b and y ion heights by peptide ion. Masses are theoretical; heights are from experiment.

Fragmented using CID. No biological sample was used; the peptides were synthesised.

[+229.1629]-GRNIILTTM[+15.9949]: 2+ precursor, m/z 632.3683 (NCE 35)
549.845 | 100 b8++
1098.683 | 38 b8
448.798 | 25 b6++
499.321 | 25 b7++
896.588 | 25 b6
392.256 | 12 b5++
557.336 | 12 b3
783.504 | 12 b5
997.636 | 12 b7

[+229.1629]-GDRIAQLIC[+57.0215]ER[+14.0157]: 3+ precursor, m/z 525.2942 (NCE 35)
693.374 | 100 b10++
591.292 | 36 y4
628.853 | 35 b9++
548.837 | 34 b8++
478.208 | 33 y3
586.832 | 32 y9++
492.295 | 28 b7++
402.219 | 21 b2
704.376 | 21 y5
189.135 | 18 y1
279.664 | 13 b3++
435.753 | 11 b6++
832.435 | 11 y6
903.472 | 6 y7
371.724 | 5 b5++
1016.556 | 5 y8
318.177 | 4 y2
644.346 | 4 y10++
671.404 | 4 b4
336.206 | 3 b4++
558.320 | 3 b3
287.192 | 2 b1
296.150 | 2 y4++
452.239 | 2 y7++
508.781 | 2 y8++
983.584 | 2 b7
1096.668 | 2 b8
416.721 | 1 y6++
742.441 | 1 b5
870.500 | 1 b6

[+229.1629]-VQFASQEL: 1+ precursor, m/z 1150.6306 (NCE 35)
1019.536 | 100 b7
890.493 | 48 b6
675.403 | 47 b4
604.366 | 34 b3
762.435 | 28 b5
457.297 | 26 b2
329.239 | 3 b1
822.399 | 3 y7

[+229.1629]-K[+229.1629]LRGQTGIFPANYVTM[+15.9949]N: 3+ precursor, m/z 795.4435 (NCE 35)
1002.593 | 100 b14++
730.461 | 49 b9++
953.059 | 40 b13++
1053.117 | 29 b15++
871.528 | 28 b12++
656.927 | 10 b8++
814.506 | 9 b11++
925.408 | 8 y8
381.144 | 7 y3
643.276 | 4 y5
757.319 | 3 y6
280.096 | 2 y2
778.987 | 2 b10++
1072.477 | 2 y9
1126.635 | 2 b16++
480.212 | 1 y4
571.874 | 1 b6++
600.385 | 1 b7++

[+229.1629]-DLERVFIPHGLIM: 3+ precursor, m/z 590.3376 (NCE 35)
753.935 | 100 b11++
668.882 | 70 b9++
551.827 | 43 b7++
697.393 | 35 b10++
810.477 | 22 b12++
263.142 | 9 y2
600.353 | 9 b8++
667.360 | 9 y6
345.197 | 4 b1
495.285 | 4 b6++
712.908 | 4 y12++

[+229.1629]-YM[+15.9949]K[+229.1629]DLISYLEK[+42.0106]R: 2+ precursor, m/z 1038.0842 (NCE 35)
1063.615 | 100 y8
1012.554 | 41 b4
345.224 | 26 y2
837.446 | 25 y6
950.531 | 22 y7
1730.944 | 18 b10
1178.642 | 13 y9
1238.722 | 12 b6
750.414 | 11 y5
587.351 | 9 y4
841.971 | 6 y11++
865.976 | 6 b10++
1125.638 | 6 b5
1901.049 | 6 b11
474.267 | 5 y3
768.453 | 5 y10++
801.454 | 5 b9++
1535.899 | 5 y10
393.234 | 4 b1
897.527 | 4 b3
1601.901 | 4 b9
475.769 | 3 y7++
744.912 | 3 b8++
1325.754 | 3 b7
1488.817 | 3 b8
1682.935 | 3 y11
619.865 | 2 b6++
663.381 | 2 b7++
540.269 | 1 b2

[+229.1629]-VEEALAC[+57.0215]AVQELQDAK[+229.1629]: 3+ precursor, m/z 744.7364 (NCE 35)
376.276 | 100 y1
587.324 | 85 b3
562.340 | 78 y3
690.398 | 75 y4
771.445 | 73 b5
447.313 | 68 y2
1172.618 | 63 b9
842.482 | 35 b6
803.482 | 30 y5
932.525 | 23 y6
1002.513 | 20 b7
1060.584 | 18 y7
1073.550 | 18 b8
530.795 | 12 y7++
1300.677 | 12 b10
658.361 | 8 b4
1429.719 | 8 b11
580.330 | 5 y8++
695.864 | 5 y10++
1542.803 | 5 b12
329.239 | 3 b1
466.766 | 3 y6++
615.848 | 3 y9++
731.382 | 3 y11++

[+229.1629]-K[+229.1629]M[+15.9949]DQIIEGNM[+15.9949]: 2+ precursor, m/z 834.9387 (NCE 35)
752.416 | 100 b9++
666.883 | 89 b7++
849.490 | 44 b3
602.362 | 28 b6++
695.394 | 22 b8++
1203.717 | 22 b6
545.820 | 17 b5++
820.387 | 17 y7
1090.633 | 17 b5
579.244 | 11 y5
587.428 | 6 b1
977.549 | 6 b4
1332.760 | 6 b7

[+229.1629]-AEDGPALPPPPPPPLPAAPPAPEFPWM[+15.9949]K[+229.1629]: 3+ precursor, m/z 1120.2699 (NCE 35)
1238.669 | 100 y21++
883.472 | 89 b7
722.878 | 55 y10++
1141.616 | 27 y19++
1444.750 | 25 y10
842.442 | 11 y13++
1915.053 | 8 b18
770.388 | 5 b6
793.916 | 5 y12++
1044.563 | 5 y17++
1179.607 | 5 y7
1190.142 | 4 y20++
1675.926 | 4 b15
545.277 | 3 b3
980.525 | 3 b8
1077.578 | 3 b9
1093.089 | 3 y18++
806.443 | 2 y4
953.512 | 2 y5
996.037 | 2 y16++
1174.631 | 2 b10
1271.683 | 2 b11
1347.697 | 2 y9
758.397 | 1 y11++
1368.736 | 1 b12
1683.877 | 1 y13

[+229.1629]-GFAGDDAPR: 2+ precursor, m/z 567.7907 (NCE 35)
792.373 | 100 b6
343.209 | 74 y3
677.346 | 62 b5
458.236 | 46 y4
863.410 | 14 b7
175.119 | 6 y1
272.172 | 4 y2
434.260 | 4 b2
505.297 | 3 b3
701.321 | 3 y7
960.462 | 3 b8
287.192 | 2 b1
562.319 | 2 b4
630.284 | 2 y6
848.390 | 2 y8

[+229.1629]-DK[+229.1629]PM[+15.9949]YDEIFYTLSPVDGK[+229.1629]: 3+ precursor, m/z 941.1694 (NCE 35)
1039.531 | 100 b13++
831.477 | 96 y6
888.950 | 45 b10++
734.916 | 35 y11++
433.297 | 30 y2
996.015 | 30 b12++
1045.609 | 25 y8
612.820 | 17 b6++
1208.672 | 16 y9
1239.156 | 16 y17++
856.951 | 14 y13++
944.561 | 14 y7
1195.105 | 14 b16++
677.342 | 13 b7++
376.276 | 10 y1
473.775 | 9 b4++
702.455 | 9 b2
1137.592 | 9 b15++
1355.741 | 9 y10
345.197 | 7 b1
678.374 | 6 y10++
1223.616 | 6 b17++
1466.760 | 6 b8
1224.633 | 4 b6
1597.867 | 4 y12
372.726 | 3 y5++
416.242 | 3 y6++
555.307 | 3 b5++
604.840 | 3 y9++
799.508 | 3 b3
1109.607 | 3 b5
1613.829 | 3 b9
472.784 | 1 y7++
807.418 | 1 b9++
946.543 | 1 b4
1012.000 | 1 y15++
1060.527 | 1 y16++
1088.058 | 1 b14++
1353.676 | 1 b7
1468.825 | 1 y11
1776.892 | 1 b10

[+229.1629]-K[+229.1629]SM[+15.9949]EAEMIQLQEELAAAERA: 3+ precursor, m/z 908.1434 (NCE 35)
886.946 | 100 y16++
761.904 | 64 b9++
641.333 | 40 b7++
697.875 | 37 b8++
818.446 | 36 b10++
1087.538 | 36 y10
959.479 | 30 y9
1200.622 | 30 y11
575.813 | 27 b6++
1011.518 | 26 b13++
1068.501 | 26 y19++
830.437 | 24 y8
588.310 | 20 y6
1328.680 | 20 y12
1139.097 | 18 b16++
517.273 | 17 y5
701.394 | 17 y7
946.997 | 16 b12++
446.236 | 13 y4
882.475 | 13 b11++
1103.579 | 13 b15++
544.273 | 12 y10++
786.906 | 11 y14++
721.386 | 9 y13++
674.460 | 7 b2
821.496 | 7 b3
1174.616 | 7 b17++
1394.742 | 7 b8
1441.765 | 6 y13
475.773 | 5 b4++
587.428 | 5 b1
851.427 | 5 y15++
375.199 | 4 y3
511.291 | 4 b5++
1150.618 | 4 b6
1239.137 | 4 b18++
1281.658 | 4 b7
600.815 | 3 y11++
1021.575 | 3 b5
1572.805 | 3 y14
1522.801 | 2 b9
411.251 | 1 b3++
480.243 | 1 y9++
950.538 | 1 b4
951.467 | 1 y17++
1635.885 | 1 b10

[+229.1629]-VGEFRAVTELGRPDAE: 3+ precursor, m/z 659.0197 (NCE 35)
730.878 | 100 y13++
515.303 | 57 b3
609.838 | 20 b9++
644.300 | 12 y6
757.384 | 12 y7
823.910 | 11 y15++
409.740 | 8 b5++
987.474 | 6 y9
431.177 | 5 y4
694.890 | 5 b11++
988.578 | 5 b7
1157.580 | 5 y11
329.239 | 3 b1
386.260 | 3 b2
545.316 | 3 b8++
662.371 | 3 b4
666.380 | 3 b10++
886.427 | 3 y8
1086.543 | 3 y10
445.258 | 2 b6++
494.793 | 2 b7++
579.293 | 2 y11++
772.941 | 2 b12++

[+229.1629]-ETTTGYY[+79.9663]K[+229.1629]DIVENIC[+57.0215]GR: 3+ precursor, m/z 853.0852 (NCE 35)
799.381 | 100 b9++
960.493 | 83 y8
838.407 | 53 y11++
619.298 | 41 y5
969.979 | 39 b12++
948.450 | 32 y13++
905.457 | 30 b11++
748.341 | 27 y6
1027.000 | 26 b13++
1083.542 | 23 b14++
1192.068 | 19 b16++
1075.520 | 17 y9
662.356 | 14 b4
741.868 | 14 b8++
1049.498 | 14 y15++
359.213 | 13 b1
1100.021 | 12 y16++
561.308 | 10 b3
719.377 | 10 b5
882.441 | 10 b6
392.171 | 9 y3
460.260 | 9 b2
505.255 | 9 y4
716.893 | 9 y10++
998.974 | 9 y14++
847.409 | 8 y7
919.939 | 6 y12++
1125.470 | 6 b7
855.923 | 3 b10++
538.264 | 2 y9++
1432.778 | 2 y10
374.674 | 1 y6++